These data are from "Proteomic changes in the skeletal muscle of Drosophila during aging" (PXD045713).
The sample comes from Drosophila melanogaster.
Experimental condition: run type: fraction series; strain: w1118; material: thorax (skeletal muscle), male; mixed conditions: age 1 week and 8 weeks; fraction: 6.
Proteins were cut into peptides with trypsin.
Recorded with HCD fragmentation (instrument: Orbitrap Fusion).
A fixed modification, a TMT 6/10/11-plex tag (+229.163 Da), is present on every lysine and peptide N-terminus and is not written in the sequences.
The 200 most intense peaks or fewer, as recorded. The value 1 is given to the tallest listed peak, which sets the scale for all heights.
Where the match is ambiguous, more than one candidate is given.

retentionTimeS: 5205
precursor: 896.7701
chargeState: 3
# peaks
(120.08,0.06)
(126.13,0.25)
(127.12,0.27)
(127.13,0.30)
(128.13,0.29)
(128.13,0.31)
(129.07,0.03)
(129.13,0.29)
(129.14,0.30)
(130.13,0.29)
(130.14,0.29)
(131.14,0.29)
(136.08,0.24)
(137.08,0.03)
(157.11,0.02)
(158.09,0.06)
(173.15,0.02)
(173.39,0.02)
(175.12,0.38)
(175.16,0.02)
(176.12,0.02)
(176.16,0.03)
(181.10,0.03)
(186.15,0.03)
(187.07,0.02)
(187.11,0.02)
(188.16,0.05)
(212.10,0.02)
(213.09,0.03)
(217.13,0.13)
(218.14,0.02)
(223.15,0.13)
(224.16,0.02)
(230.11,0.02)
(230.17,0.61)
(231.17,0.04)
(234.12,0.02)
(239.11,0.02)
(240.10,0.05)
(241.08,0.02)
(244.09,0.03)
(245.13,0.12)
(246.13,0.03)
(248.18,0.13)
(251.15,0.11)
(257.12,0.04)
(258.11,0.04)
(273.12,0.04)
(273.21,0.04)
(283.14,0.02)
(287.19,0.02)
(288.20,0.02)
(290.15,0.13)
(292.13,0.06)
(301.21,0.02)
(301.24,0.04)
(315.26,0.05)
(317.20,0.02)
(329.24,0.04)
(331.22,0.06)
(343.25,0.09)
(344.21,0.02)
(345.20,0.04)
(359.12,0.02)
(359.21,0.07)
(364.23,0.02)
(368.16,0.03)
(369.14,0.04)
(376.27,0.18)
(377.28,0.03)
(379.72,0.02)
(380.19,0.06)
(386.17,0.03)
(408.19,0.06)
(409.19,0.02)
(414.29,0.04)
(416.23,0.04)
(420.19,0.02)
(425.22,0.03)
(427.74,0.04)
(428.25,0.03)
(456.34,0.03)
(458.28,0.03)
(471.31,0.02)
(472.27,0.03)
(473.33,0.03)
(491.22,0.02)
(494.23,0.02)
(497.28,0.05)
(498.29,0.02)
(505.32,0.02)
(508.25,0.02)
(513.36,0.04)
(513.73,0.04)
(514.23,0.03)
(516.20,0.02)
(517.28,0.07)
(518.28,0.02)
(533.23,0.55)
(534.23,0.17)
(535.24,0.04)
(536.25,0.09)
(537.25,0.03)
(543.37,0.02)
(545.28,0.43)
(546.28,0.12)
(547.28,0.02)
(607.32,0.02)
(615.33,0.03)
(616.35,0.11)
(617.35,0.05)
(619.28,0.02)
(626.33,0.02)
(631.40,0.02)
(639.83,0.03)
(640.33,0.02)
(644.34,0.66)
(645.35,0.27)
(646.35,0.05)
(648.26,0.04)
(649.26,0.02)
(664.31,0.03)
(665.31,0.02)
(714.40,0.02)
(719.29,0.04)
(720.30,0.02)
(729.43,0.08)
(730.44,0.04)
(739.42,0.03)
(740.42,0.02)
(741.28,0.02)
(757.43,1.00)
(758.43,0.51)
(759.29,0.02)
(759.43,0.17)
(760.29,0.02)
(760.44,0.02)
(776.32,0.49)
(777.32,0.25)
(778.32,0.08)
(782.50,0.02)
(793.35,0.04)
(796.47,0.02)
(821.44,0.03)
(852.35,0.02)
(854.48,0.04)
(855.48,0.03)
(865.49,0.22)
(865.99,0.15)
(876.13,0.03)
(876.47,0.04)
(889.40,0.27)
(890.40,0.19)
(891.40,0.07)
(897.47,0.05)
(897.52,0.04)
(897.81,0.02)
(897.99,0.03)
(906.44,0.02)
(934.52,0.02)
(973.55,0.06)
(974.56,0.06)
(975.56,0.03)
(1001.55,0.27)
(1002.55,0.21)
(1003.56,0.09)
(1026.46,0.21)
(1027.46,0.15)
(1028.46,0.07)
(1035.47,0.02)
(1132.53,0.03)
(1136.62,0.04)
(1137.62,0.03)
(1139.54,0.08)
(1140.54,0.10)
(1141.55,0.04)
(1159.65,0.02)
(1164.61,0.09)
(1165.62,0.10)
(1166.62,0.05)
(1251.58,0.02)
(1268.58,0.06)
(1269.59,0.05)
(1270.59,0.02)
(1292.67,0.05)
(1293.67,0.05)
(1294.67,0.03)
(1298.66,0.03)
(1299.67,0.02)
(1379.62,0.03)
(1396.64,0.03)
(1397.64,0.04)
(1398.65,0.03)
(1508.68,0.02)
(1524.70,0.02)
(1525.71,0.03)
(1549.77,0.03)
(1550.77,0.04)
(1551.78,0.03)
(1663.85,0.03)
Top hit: EGEVLPFYQQELHIGADGGEDR
Confidence in the match: 0.90
Modified residues: only the fixed ones | Molecular formula: C115[13C]4H179N30[15N]O40 | Calculated mass: 2687.3030 Da | Precursor error: -5.4 ppm | Share of listed intensity explained: 84% | Bonds covered: 19 of 21 | Order not shown by the fragments: G18-E20
Annotated peaks:
* 175.12 = y1
* 290.15 = y2
* 533.23 = y5
* 648.26 = y6
* 719.29 = y7
* 776.32 = y8
* 889.40 = y9
* 1026.46 = y10
* 513.73 = y10 2+
* 1139.54 = y11
* 1268.58 = y12
* 1396.64 = y13
* 1524.70 = y14
* 359.21 = b1
* 416.23 = b2
* 545.28 = b3
* 644.34 = b4
* 757.43 = b5
* 854.48 = b6
* 1001.55 = b7
* 1164.61 = b8
* 1292.67 = b9
* 1549.77 = b11
* 157.11 = y1-H2O
* 158.09 = y1-NH3
* 273.12 = y2-NH3
* 516.20 = y5-NH3
* 759.29 = y8-NH3
* 1379.62 = y13-NH3
* 626.33 = b4-H2O
* 739.42 = b5-H2O
* 331.22 = a1
* 517.28 = a3
* 616.35 = a4
* 729.43 = a5
* 973.55 = a7
* 1136.62 = a8
* 129.07 = int GA
* 187.07 = int GE
* 217.13 = int PF-CO
* 223.15 = int LH-CO
* 230.11 = int QE-CO
* 240.10 = int QE-H2O
* 244.09 = int GAD
* 245.13 = int PF
* 251.15 = int LH
* 257.12 = int QQ
* 258.11 = int QE
* 292.13 = int YQ
* 359.12 = int DGGE
* 364.23 = int LHI
* 368.16 = int QQE-H2O
* 380.19 = int ELH
* 386.17 = int QQE
* 408.19 = int PFY
* 420.19 = int YQQ
* 508.25 = int QELH
* 536.25 = int PFYQ
* 664.31 = int PFYQQ
* 793.35 = int PFYQQE
* 120.08 = F immonium
* 136.08 = Y immonium
* 230.17 = intact tag
* 126.13 = reporter
* 127.12 = reporter
* 127.13 = reporter
* 128.13 = reporter
* 128.13 = reporter
* 129.13 = reporter
* 129.14 = reporter
* 130.13 = reporter
* 130.14 = reporter
* 131.14 = reporter
* 137.08 = Y immonium M+1
* 176.12 = y1 M+1
* 218.14 = int PF-CO M+1
* 224.16 = int LH-CO M+1
* 231.17 = intact tag M+1
* 246.13 = int PF M+1
* 409.19 = int PFY M+1
* 514.23 = y10 2+ M+1
* 518.28 = a3 M+1
* 534.23 = y5 M+1
* 535.24 = y5 M+2
* 537.25 = int PFYQ M+1
* 546.28 = b3 M+1
* 547.28 = b3 M+2
* 617.35 = a4 M+1
* 645.35 = b4 M+1
* 646.35 = b4 M+2
* 649.26 = y6 M+1
* 665.31 = int PFYQQ M+1
* 720.30 = y7 M+1
* 730.44 = a5 M+1
* 740.42 = b5-H2O M+1
* 758.43 = b5 M+1
* 759.43 = b5 M+2
* 760.29 = y8-NH3 M+1
* 760.44 = b5 M+3
* 777.32 = y8 M+1
* 778.32 = y8 M+2
* 855.48 = b6 M+1
* 890.40 = y9 M+1
* 891.40 = y9 M+2
* 974.56 = a7 M+1
* 975.56 = a7 M+2
* 1002.55 = b7 M+1
* 1003.56 = b7 M+2
* 1027.46 = y10 M+1
* 1028.46 = y10 M+2
* 1137.62 = a8 M+1
* 1140.54 = y11 M+1
* 1141.55 = y11 M+2
* 1165.62 = b8 M+1
* 1166.62 = b8 M+2
* 1269.59 = y12 M+1
* 1270.59 = y12 M+2
* 1293.67 = b9 M+1
* 1294.67 = b9 M+2
* 1397.64 = y13 M+1
* 1398.65 = y13 M+2
* 1525.71 = y14 M+1
* 1550.77 = b11 M+1
* 1551.78 = b11 M+2